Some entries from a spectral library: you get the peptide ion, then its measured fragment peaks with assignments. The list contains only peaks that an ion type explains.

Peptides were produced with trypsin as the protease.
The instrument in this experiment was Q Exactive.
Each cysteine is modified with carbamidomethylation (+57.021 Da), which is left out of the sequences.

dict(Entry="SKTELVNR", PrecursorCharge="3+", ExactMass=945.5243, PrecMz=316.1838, data=[(102.054, 0.12, "E immonium"), (112.087, 0.16, "R-17 immonium"), (158.092, 0.15, "y1-17"), (175.119, 0.76, "y1"), (199.107, 0.06, "b2-17"), (216.135, 0.33, "b2"), (272.136, 0.42, "y2-17"), (289.163, 1.00, "y2"), (388.232, 0.69, "y3"), (428.216, 0.05, "b4-18"), (446.224, 0.12, "b4")])
Confidence: 0.95

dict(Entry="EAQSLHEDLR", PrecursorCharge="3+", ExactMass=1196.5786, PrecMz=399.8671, data=[(102.055, 0.10, "a1"), (110.072, 0.63, "H immonium"), (112.087, 0.01, "R-17 immonium"), (158.092, 0.07, "y1-17"), (173.092, 0.05, "a2"), (173.129, 0.14, "internal SL-28"), (175.119, 0.22, "y1"), (183.077, 0.16, "b2-18"), (200.103, 0.05, "internal AQ"), (201.123, 0.02, "internal SL"), (239.114, 0.01, "internal HE-28"), (251.151, 0.03, "internal LH"), (267.109, 0.05, "internal HE"), (271.176, 0.08, "y2-17"), (288.204, 1.00, "y2"), (311.135, 0.01, "b3-18"), (320.172, 0.02, "internal SLH-18"), (338.183, 0.01, "internal SLH"), (364.125, 0.05, "internal HED-18"), (382.136, 0.15, "internal HED"), (403.230, 0.11, "y3"), (435.226, 0.01, "y7^2"), (495.218, 0.02, "internal LHED"), (514.261, 0.02, "y4-18"), (532.273, 0.23, "y4"), (669.333, 0.73, "y5"), (980.480, 0.08, "y8-17")])
Confidence: 0.99

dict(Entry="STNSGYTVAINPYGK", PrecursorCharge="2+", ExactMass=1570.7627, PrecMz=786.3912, data=[(129.103, 0.22, "y1-18"), (130.087, 0.04, "y1-17"), (136.076, 0.23, "Y immonium"), (147.113, 0.12, "y1"), (171.077, 0.13, "b2-18"), (174.088, 0.04, "internal NS-28"), (184.072, 0.06, "internal NS-18"), (186.125, 0.03, "y2-18"), (189.087, 0.11, "b2"), (201.124, 0.03, "internal TV"), (202.083, 0.22, "internal NS"), (204.135, 0.31, "y2"), (233.129, 0.15, "internal PY-28"), (241.095, 0.02, "internal NSG-18"), (259.104, 0.05, "internal NSG"), (261.124, 0.04, "internal PY"), (265.118, 0.02, "internal YT"), (272.161, 0.09, "internal TVA"), (285.119, 0.09, "b3-18"), (299.171, 0.06, "internal AIN"), (303.130, 0.05, "b3"), (318.146, 0.05, "internal PYG"), (367.199, 0.21, "y3"), (375.167, 0.04, "internal NPY"), (446.241, 0.04, "y4-18"), (464.252, 1.00, "y4"), (561.267, 0.18, "y5-17"), (578.294, 0.42, "y5"), (691.379, 0.14, "y6"), (762.416, 0.34, "y7"), (861.477, 0.06, "y8"), (962.527, 0.22, "y9")])
Confidence: 0.99

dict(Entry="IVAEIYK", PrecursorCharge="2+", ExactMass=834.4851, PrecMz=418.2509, data=[(102.055, 0.07, "E immonium"), (129.103, 0.45, "y1-18"), (130.086, 0.21, "y1-17"), (136.076, 0.30, "Y immonium"), (143.118, 0.14, "internal VA-28"), (147.113, 0.46, "y1"), (171.113, 0.25, "internal VA"), (173.092, 0.17, "internal AE-28"), (185.165, 1.00, "a2"), (201.087, 0.65, "internal AE"), (213.160, 0.15, "b2"), (215.139, 0.09, "internal EI-28"), (243.134, 0.02, "internal EI"), (249.160, 0.17, "internal IY-28"), (277.157, 0.02, "internal IY"), (292.166, 0.09, "y2-18"), (300.156, 0.46, "internal VAE"), (310.176, 0.98, "y2"), (314.172, 0.41, "internal AEI"), (385.245, 0.10, "a4"), (413.238, 0.04, "b4"), (423.260, 0.28, "y3"), (534.294, 0.02, "y4-18"), (552.305, 0.06, "y4"), (623.340, 0.42, "y5"), (722.409, 0.26, "y6")])
Confidence: 0.99